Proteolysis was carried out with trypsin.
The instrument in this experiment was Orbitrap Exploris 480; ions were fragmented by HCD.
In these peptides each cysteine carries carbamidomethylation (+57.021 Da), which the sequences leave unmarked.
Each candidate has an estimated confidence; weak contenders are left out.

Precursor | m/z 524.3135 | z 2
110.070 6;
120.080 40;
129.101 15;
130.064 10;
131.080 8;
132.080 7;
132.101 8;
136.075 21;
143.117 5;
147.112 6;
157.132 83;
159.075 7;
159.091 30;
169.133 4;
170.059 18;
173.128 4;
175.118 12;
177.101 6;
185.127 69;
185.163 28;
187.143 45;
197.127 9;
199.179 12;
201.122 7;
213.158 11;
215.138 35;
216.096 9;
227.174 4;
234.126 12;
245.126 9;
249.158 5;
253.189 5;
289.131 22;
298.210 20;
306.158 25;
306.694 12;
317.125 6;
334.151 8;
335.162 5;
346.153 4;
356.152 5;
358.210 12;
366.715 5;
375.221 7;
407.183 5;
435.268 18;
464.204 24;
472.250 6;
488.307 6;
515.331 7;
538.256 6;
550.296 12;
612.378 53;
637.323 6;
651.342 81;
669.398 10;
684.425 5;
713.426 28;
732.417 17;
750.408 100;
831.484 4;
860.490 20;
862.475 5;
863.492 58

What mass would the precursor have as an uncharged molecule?
From (m/z − 1.00728) × 2 we get 1046.612 Da.

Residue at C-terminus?
Leucine or isoleucine (L/I)

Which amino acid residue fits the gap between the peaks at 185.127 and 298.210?
Gap of 113.083 observed, consistent with residue mass 113.084 for leucine or isoleucine (L/I).

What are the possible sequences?
ALIVTDRFL
Certainty: very high
Other candidates: none close

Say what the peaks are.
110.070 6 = ?;
120.080 40 = imm. F;
129.101 15 = ?;
130.064 10 = ?;
131.080 8 = ?;
132.080 7 = ?;
132.101 8 = y1;
136.075 21 = ?;
143.117 5 = ?;
147.112 6 = ?;
157.132 83 = a2;
159.075 7 = ?;
159.091 30 = ?;
169.133 4 = ?;
170.059 18 = ?;
173.128 4 = VT-CO internal;
175.118 12 = ?;
177.101 6 = ?;
185.127 69 = b2;
185.163 28 = IV-CO internal;
187.143 45 = ?;
197.127 9 = ?;
199.179 12 = LI-CO internal;
201.122 7 = VT internal;
213.158 11 = IV internal;
215.138 35 = ?;
216.096 9 = ?;
227.174 4 = LI internal;
234.126 12 = ?;
245.126 9 = ?;
249.158 5 = ?;
253.189 5 = ?;
289.131 22 = ?;
298.210 20 = b3;
306.158 25 = ?;
306.694 12 = ?;
317.125 6 = ?;
334.151 8 = ?;
335.162 5 = ?;
346.153 4 = ?;
356.152 5 = ?;
358.210 12 = ?;
366.715 5 = ?;
375.221 7 = ?;
407.183 5 = ?;
435.268 18 = y3;
464.204 24 = ?;
472.250 6 = VTDR internal;
488.307 6 = ?;
515.331 7 = ?;
538.256 6 = ?;
550.296 12 = y4;
612.378 53 = ?;
637.323 6 = ?;
651.342 81 = y5;
669.398 10 = ?;
684.425 5 = ?;
713.426 28 = ?;
732.417 17 = ?;
750.408 100 = y6;
831.484 4 = ?;
860.490 20 = ?;
862.475 5 = ?;
863.492 58 = y7

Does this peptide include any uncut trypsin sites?
After R7; 1 in total.